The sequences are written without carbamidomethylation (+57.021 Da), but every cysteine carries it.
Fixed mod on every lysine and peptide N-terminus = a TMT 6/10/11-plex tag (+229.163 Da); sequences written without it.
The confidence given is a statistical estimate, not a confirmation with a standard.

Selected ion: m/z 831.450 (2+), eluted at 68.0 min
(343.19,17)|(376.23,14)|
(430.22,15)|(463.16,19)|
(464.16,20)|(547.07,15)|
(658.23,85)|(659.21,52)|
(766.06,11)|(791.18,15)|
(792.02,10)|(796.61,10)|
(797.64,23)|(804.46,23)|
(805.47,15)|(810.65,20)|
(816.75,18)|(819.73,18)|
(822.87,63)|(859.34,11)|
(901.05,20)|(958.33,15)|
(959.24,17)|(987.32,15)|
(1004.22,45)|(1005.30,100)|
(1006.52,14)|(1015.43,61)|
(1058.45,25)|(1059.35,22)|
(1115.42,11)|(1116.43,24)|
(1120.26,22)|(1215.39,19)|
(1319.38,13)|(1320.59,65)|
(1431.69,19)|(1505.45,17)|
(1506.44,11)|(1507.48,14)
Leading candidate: ISIDSIQEVSEGR
Match probability: 90%
Modified residues: only the fixed ones
Elemental formula: C67[13C]4H121N18[15N]O26
Theoretical neutral mass: 1660.8835 Da
Intensity explained: 30%
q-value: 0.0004
Stretches of unproven order: I3-D4, S5-I6, Q7-E8, V9-R13
Marked peaks:
- 658.23: b4
- 822.87: parent-H2O^2+
- 1004.22: y9
- 804.46: y7
- 343.19: b1
- 430.22: b2
- 547.07: y5
- 987.32: y9-NH3
- 1319.38: y12
- 1115.42: b8

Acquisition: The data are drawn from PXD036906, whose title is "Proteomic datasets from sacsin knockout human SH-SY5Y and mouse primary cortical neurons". Origin (species): Mus musculus. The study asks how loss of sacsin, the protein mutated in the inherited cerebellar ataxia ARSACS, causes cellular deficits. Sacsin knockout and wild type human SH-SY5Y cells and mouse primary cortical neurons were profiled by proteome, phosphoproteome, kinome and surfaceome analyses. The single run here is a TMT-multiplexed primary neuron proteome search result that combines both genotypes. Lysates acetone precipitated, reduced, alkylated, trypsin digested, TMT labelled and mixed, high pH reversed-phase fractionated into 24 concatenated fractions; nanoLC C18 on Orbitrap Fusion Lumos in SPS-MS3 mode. Protein cleavage by trypsin. Fragmented using CID. Fragment m/z values are accurate only to about 0.5.